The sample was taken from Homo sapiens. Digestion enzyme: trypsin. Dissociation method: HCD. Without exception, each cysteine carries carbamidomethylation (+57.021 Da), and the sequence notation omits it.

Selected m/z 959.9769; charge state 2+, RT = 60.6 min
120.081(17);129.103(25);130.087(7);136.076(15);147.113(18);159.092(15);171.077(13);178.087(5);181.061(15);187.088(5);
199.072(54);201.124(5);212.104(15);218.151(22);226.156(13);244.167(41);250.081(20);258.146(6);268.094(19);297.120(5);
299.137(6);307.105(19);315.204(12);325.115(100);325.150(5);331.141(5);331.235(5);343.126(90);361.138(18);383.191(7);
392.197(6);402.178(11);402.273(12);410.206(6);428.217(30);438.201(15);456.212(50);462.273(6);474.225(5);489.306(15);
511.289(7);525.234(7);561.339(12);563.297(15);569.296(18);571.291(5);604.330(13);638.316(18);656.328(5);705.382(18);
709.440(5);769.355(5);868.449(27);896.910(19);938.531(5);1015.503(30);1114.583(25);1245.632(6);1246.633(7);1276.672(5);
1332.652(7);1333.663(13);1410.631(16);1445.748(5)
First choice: [Acetyl]-SSSGILSMVFYTDSAIAK - 0.99
PTMs: acetylation on the N-terminus | Elemental formula: C85H135N19O29S | Mass error: -0.1 ppm | Bond coverage: 14 of 17 | From protein: Neuropilin-1 (NRP1, O14786) | Protein positions: 238-255 | Protein's organism: Homo sapiens | Neutral mass: 1917.939 Da | Residues the ladder does not order: S1-G4
Peak annotations:
imm F 120.081
y1-H2O 129.103
y1-NH3 130.087
imm Y 136.076
y1 147.113
b2-H2O 199.072
y2-NH3 201.124
y2 218.151
int. SGI 258.146
y3 331.235
b4-H2O 343.126
b4 361.138
y4 402.273
int. VFY 410.206
b5-H2O 456.212
b5 474.225
y5 489.306
b6-H2O 569.296
y6 604.330
b7-H2O 656.328
y7 705.382
y8 868.449
y9 1015.503
y10 1114.583
y11 1245.632
y11 iso1 1246.633
y12 1332.652
y13 1445.748